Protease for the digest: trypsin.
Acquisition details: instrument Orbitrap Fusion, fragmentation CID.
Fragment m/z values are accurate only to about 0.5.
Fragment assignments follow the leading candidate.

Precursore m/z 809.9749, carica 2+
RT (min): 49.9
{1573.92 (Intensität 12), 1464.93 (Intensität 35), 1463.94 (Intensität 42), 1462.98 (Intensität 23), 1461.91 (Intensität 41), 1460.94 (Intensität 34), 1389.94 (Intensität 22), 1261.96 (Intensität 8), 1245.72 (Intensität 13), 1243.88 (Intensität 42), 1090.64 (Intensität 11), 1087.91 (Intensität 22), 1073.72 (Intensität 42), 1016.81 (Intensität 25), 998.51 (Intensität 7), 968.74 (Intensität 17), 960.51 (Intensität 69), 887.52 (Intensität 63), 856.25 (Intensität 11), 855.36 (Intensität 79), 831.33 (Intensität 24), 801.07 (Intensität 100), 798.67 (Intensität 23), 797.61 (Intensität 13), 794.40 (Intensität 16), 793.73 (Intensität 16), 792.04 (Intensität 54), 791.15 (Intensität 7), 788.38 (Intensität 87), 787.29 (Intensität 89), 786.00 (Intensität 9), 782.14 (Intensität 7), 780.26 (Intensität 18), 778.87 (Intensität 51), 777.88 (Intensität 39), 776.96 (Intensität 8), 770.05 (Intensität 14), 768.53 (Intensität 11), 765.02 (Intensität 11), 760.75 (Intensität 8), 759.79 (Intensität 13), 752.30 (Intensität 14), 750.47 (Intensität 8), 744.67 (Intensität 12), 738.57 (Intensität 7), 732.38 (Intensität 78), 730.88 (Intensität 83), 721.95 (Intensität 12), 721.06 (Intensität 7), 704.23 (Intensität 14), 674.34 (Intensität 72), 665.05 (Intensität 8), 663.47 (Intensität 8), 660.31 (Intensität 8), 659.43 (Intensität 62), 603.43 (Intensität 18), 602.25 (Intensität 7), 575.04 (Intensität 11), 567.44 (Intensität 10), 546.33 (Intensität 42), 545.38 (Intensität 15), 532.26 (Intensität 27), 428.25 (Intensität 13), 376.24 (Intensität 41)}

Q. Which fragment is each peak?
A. 801.07 (parent-18^2), 732.38 (b6), 960.51 (b8), 887.52 (y5), 659.43 (y3), 546.33 (y2), 376.24 (y1), 532.26 (b4), 831.33 (b7), 603.43 (b5), 1245.72 (y9), 660.31 (y3 isotope), 998.51 (y6-18)

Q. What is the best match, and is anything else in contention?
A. (tmt)-GSGTAEVELK(ac)K(tmt), 0.99

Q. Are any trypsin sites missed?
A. No, none.

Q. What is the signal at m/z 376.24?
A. The signal at m/z 376.24 is annotated y1: the last residue (K), charge 1+.

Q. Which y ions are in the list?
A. y1, y2, y3, y5 and y9.

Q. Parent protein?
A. Pyruvate kinase PKM (PKM, P14618), residues 126 to 136.